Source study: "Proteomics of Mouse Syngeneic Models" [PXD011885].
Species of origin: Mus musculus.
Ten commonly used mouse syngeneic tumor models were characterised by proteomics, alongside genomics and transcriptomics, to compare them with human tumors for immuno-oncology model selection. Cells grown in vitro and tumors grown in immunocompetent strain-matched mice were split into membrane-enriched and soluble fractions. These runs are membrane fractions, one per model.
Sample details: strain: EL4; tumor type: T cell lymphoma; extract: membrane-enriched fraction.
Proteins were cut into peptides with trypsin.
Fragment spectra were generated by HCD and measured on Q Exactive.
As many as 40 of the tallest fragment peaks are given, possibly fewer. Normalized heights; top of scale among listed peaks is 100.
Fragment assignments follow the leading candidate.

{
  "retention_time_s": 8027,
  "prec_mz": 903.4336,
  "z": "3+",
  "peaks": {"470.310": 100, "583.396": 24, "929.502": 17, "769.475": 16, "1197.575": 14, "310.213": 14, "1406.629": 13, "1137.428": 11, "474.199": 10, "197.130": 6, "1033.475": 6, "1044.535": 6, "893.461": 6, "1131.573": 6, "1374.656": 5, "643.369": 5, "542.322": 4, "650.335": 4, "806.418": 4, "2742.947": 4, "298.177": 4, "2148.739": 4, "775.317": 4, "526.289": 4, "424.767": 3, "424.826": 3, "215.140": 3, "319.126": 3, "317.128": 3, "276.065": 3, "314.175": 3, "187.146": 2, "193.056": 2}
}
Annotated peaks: 470.310: y4, 583.396: y5 +L, 769.475: y6 +W, 929.502: y7 +C[Carbamidomethyl], 1044.535: y8 +D, 1131.573: y9 +S, 1406.629: y11 +DC[Carbamidomethyl], 1033.475: y18++, 215.140: b2 +LT, 542.322: b5 +LVD, 643.369: b6 +T, 197.130: b2-H2O, 310.213: b3-H2O, 187.146: a2, 276.065: DC[Carbamidomethyl] internal, 474.199: PGFGD internal
Potential peptides:
  LTLVDTPGFGDSVDC[Carbamidomethyl]SDC[Carbamidomethyl]WLPVVR [0.90]
Precursor error: +6.2 ppm | Protein: Septin-1 (Septin1, P42209) | Measured neutral mass: 2707.279 Da | Stretches of unproven order: L1-T2, L3-D5, P7-V13, D14-C15, P21-R24